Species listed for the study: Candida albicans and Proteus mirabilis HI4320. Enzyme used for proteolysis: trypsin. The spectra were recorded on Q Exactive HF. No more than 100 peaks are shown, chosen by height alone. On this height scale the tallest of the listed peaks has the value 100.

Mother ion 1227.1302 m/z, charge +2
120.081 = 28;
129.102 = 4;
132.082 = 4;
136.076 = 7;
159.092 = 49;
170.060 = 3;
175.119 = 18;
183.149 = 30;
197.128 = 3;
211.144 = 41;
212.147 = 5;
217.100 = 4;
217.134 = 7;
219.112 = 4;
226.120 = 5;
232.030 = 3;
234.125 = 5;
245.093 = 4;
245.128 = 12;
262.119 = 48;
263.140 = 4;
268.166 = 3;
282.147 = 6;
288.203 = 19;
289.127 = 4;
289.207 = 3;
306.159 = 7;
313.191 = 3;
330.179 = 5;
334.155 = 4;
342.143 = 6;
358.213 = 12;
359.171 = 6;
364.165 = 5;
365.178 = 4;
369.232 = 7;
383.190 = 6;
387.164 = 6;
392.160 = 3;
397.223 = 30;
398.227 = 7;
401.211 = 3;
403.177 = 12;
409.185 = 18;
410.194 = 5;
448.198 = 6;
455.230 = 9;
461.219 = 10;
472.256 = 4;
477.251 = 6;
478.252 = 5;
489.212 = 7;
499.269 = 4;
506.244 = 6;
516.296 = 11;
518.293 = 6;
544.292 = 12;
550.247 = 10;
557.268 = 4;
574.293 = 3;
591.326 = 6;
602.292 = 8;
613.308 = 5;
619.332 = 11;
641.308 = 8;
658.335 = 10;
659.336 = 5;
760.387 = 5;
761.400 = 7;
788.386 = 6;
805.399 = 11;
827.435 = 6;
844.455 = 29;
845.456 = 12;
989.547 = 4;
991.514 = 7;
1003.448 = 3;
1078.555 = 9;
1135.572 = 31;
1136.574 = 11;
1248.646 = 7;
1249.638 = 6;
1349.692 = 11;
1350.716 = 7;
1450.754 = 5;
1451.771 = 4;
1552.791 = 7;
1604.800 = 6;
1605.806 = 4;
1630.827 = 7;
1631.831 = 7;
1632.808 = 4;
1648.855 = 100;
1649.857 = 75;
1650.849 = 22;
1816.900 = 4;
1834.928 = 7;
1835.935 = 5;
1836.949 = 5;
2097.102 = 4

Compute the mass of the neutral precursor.
Using (m/z − 1.00728) × 2, the mass is 2452.246 Da.

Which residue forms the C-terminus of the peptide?
Arginine, R.

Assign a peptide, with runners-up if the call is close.
1. FNFPLWPTTTIGSFPQTTEIR (prob. 0.99)

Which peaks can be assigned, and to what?
175.119 = y1+ +R | 288.203 = y2+ +I | 518.293 = y4+ +TE | 844.455 = y7+ +PQT | 991.514 = y8+ +F | 1078.555 = y9+ +S | 1135.572 = y10+ +G | 1248.646 = y11+ +I | 1349.692 = y12+ +T | 1450.754 = y13+ +T | 1648.855 = y15+ +PT | 262.119 = b2+ +FN | 409.185 = b3+ +F | 506.244 = b4+ +P | 619.332 = b5+ +L | 805.399 = b6+ +W | 1834.928 = b16+ | 827.435 = y7-NH3+ | 1630.827 = y15-H2O+ | 245.093 = b2-NH3+ | 392.160 = b3-NH3+ | 489.212 = b4-NH3+ | 602.292 = b5-NH3+ | 788.386 = b6-NH3+ | 1816.900 = b16-H2O+ | 234.125 = a2+ | 591.326 = a5+ | 183.149 = internal PL-CO | 211.144 = internal PL | 217.134 = internal FP-CO | 226.120 = internal PQ | 245.128 = internal FP | 358.213 = internal FPL | 359.171 = internal NFP | 397.223 = internal PLW | 472.256 = internal NFPL | 544.292 = internal FPLW | 120.081 = F immonium | 159.092 = W immonium | 212.147 = internal PL M+1 | 289.207 = y2+ M+1 | 398.227 = internal PLW M+1 | 845.456 = y7+ M+1 | 1136.574 = y10+ M+1 | 1631.831 = y15-H2O+ M+1 | 1649.857 = y15+ M+1 | 1650.849 = y15+ M+2 | 1835.935 = b16+ M+1 | 1836.949 = b16+ M+2